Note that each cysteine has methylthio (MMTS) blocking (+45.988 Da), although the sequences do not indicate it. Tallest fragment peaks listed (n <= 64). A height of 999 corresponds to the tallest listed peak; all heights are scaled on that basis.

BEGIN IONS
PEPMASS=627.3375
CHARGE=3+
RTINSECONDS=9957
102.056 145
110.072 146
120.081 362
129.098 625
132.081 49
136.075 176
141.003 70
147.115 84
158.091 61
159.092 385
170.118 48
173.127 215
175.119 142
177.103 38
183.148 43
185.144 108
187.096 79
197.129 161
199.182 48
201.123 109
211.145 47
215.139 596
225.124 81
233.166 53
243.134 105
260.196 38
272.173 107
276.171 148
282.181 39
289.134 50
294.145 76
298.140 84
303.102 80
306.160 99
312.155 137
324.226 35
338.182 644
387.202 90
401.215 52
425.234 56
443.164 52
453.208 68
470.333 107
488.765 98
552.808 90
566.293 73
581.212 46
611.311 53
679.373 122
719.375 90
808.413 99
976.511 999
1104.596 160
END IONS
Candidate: EISLWFKPAELIDYR
Certainty: secure, 99%
Mods: none | Molecular formula: C90H134N20O24 | Calculated monoisotopic mass: 1878.9880 Da | Precursor error: +1.4 ppm | Bond coverage: 10 of 14 | Order not shown by the fragments: E1-I2, S3-L4, W5-F6, P8-A9
Fragment matches:
m/z 102.056: a1
m/z 120.081: F immonium
m/z 136.075: Y immonium
m/z 158.091: y1-17
m/z 159.092: W immonium
m/z 173.127: int(IS-28)
m/z 175.119: y1
m/z 201.123: int(IS)
m/z 215.139: a2
m/z 225.124: b2-18
m/z 243.134: b2
m/z 276.171: int(FK)
m/z 298.140: int(PAE)
m/z 312.155: b3-18
m/z 338.182: y2
m/z 387.202: int(SLW)
m/z 425.234: b4-18
m/z 453.208: y3
m/z 488.765: y8^2
m/z 552.808: y9^2
m/z 566.293: y4
m/z 611.311: b5-18
m/z 679.373: y5
m/z 719.375: y11^2
m/z 808.413: y6
m/z 976.511: y8
m/z 1104.596: y9

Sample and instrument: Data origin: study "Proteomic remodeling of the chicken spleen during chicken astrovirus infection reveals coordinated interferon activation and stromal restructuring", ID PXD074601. In terms of species, the sample is from Gallus gallus. Recorded for this sample: strain: specific-pathogen-free White Leghorn; material: spleen; time: 4 days post-infection. Peptides were produced with trypsin as the protease. The mass spectrometer was Q Exactive.